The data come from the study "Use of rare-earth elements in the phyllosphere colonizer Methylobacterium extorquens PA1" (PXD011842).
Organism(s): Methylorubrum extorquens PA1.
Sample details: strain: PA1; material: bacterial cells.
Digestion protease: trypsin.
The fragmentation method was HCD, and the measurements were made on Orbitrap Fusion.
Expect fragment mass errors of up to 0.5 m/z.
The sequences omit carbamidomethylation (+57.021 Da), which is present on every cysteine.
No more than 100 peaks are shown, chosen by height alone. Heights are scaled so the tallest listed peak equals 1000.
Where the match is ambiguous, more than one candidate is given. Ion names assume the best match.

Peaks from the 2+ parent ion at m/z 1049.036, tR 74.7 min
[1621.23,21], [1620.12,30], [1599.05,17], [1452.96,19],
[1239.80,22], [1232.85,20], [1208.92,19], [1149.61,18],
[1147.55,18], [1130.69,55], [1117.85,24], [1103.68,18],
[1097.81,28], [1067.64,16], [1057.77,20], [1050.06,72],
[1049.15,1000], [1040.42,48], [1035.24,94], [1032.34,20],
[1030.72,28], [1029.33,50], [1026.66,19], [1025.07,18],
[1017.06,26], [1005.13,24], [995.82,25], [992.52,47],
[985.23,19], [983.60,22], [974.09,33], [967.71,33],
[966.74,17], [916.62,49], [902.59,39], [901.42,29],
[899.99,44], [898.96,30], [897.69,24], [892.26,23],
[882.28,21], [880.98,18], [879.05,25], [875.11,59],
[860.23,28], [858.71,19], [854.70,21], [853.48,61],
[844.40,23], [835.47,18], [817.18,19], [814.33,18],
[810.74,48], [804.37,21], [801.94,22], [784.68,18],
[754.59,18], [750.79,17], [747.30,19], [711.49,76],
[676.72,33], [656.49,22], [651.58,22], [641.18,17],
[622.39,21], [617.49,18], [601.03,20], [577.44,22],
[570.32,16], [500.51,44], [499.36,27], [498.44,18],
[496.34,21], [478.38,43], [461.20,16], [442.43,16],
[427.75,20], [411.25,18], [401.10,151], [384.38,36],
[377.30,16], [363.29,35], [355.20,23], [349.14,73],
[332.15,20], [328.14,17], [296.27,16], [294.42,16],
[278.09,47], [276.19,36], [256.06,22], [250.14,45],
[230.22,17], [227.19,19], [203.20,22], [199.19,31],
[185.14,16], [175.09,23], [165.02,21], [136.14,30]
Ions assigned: y3 at 401.10, y13^2 at 711.49, b3 at 349.14, y16^2 at 875.11, y15^2 at 810.74, prec-H2O^2 at 1040.42, b2 at 278.09, a2 at 250.14, y4 at 500.51, b4 at 478.38, y15 at 1620.12, immonium Y at 136.14, y10 at 1097.81, a8 at 844.40, y1 at 175.09, y15 isotope at 1621.23, b3-NH3 at 332.15, b4-NH3 at 461.20
Proposed peptides:
* NYAEPTPVQQAVLDAVPER - 99%
Theoretical neutral mass: 2096.0538 Da
Intensity explained: 21%